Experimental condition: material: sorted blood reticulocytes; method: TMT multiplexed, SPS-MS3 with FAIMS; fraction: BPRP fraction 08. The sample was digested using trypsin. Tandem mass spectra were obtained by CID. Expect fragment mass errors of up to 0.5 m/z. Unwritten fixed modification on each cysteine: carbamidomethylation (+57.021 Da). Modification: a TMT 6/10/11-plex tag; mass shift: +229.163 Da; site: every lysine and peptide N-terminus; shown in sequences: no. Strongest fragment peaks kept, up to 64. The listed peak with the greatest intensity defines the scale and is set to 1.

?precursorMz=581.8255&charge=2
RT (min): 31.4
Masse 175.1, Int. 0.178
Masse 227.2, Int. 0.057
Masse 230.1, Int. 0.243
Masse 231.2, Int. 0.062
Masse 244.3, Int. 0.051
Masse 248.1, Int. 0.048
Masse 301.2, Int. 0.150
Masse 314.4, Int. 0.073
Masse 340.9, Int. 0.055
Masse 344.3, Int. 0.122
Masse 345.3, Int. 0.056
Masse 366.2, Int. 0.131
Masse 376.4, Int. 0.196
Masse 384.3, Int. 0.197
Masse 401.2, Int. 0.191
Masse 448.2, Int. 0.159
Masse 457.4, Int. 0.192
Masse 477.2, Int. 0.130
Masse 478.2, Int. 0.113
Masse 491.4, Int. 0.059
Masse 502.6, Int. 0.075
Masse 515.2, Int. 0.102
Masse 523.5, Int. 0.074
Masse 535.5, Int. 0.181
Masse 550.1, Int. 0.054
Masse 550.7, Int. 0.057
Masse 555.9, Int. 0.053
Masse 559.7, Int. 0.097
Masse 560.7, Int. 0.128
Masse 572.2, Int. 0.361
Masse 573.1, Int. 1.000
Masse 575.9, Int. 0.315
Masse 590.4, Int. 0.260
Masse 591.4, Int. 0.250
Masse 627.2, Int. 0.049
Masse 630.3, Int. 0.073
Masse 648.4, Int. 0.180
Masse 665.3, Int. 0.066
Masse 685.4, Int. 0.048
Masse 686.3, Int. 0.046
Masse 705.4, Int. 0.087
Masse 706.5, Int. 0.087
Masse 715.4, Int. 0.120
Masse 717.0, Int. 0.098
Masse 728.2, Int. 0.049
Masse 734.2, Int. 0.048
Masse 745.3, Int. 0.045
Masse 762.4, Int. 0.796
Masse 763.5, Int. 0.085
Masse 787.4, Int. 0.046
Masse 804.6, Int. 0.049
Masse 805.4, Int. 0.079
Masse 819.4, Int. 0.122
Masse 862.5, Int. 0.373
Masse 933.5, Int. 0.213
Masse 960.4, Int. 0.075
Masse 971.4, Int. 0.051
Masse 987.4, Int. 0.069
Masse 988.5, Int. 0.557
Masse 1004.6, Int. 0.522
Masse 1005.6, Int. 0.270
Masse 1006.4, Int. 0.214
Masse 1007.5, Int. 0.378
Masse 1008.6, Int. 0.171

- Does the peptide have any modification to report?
  No, none.

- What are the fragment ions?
  y1 +R (175.1), y3 +PE (401.2), y4 +N (515.2), y6 +SL (715.4), y7 +F (862.5), b1 +A (301.2), b2 +F (448.2), b4 +SL (648.4), b5 +N (762.4), b7 +PE (988.5), y3-NH3 (384.3), b4-H2O (630.3), b5-NH3 (745.3), precursor-H2O^2 (573.1), b5 iso1 (763.5)

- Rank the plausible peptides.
  AFSLNPER
Probability: 98%
Competing matches: none

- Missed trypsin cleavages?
  It has none.

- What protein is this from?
  Protein furry homolog (FRY, Q5TBA9, Homo sapiens), residues 487 to 494 (other genes whose proteins hold it: 1).